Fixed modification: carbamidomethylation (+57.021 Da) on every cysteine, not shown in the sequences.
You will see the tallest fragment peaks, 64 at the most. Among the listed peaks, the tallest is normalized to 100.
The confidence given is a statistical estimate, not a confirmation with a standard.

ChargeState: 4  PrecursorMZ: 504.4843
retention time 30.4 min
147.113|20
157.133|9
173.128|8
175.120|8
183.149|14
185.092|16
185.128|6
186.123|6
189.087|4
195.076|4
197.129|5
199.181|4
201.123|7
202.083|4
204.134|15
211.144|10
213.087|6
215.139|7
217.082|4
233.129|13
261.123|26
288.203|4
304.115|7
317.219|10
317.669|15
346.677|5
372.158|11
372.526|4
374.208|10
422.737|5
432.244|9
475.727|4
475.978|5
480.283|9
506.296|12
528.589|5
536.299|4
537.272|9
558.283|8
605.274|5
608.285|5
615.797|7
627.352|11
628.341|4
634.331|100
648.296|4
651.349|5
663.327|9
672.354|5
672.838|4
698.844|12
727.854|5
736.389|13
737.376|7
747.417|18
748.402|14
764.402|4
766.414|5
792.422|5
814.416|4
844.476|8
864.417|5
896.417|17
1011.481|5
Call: DPNSEELDHDVHFYIGK [99%]
Modifications: none; Molecular formula: C89H127N23O31; Mass error: +0.6 ppm; Intensity explained: 25%; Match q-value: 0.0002; Measured neutral mass: 2013.908 Da; Residues whose order the peaks leave open: N3-L7, H9-D10
What each peak is: y1+ (147.113), a2+ (185.092), y2-H2O+ (186.123), b2-H2O+ (195.076), y2+ (204.134), b2+ (213.087), y3+ (317.219), y9+++ (372.526), y7++ (432.244), y16++++ (475.727), y16++++ M+1 (475.978), y4+ (480.283), y9++ (558.283), y10++ (615.797), y5+ (627.352), y11-H2O++ (663.327), y12-H2O++ (727.854), y6+ (764.402)

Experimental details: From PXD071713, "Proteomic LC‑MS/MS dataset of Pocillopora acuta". Species sampled: Pocillopora acuta. Experimental condition: material: whole larvae (pool of 10); time: stage 4 settler. Protease: trypsin. Acquired on Q Exactive HF with HCD.